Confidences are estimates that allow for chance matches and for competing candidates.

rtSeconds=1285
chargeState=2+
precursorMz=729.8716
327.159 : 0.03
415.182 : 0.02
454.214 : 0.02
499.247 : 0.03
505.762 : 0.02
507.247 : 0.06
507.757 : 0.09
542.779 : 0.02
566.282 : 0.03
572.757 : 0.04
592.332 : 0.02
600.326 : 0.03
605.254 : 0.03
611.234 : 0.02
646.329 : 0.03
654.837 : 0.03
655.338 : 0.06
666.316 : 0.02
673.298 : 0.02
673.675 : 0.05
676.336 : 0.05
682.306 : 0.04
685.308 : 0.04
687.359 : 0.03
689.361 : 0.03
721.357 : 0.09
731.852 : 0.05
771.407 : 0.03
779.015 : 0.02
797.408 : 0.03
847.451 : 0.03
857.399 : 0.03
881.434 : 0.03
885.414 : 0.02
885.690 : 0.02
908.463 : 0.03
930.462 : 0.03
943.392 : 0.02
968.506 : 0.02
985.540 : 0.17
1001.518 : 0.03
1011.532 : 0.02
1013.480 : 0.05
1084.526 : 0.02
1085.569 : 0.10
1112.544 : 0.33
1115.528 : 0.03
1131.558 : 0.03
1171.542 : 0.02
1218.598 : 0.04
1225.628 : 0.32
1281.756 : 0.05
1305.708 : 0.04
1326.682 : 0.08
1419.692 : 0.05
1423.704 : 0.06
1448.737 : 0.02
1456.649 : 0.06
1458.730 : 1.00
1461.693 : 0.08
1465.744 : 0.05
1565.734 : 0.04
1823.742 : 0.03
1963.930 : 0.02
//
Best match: DQTIRFDHVITN (tentative, 60%); else something unlisted (tentative, 40%)
Peak labels:
y8	1001.518
b8	1013.480
b8^2	507.247
b9	1112.544
b10	1225.628
b11	1326.682
b11-H2O^2	654.837
b11-NH3^2	655.338
prec-NH3^2	721.357
prec	1458.730

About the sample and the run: The origin of the sample is Homo sapiens. Proteolysis: trypsin. Source instrument: maXis.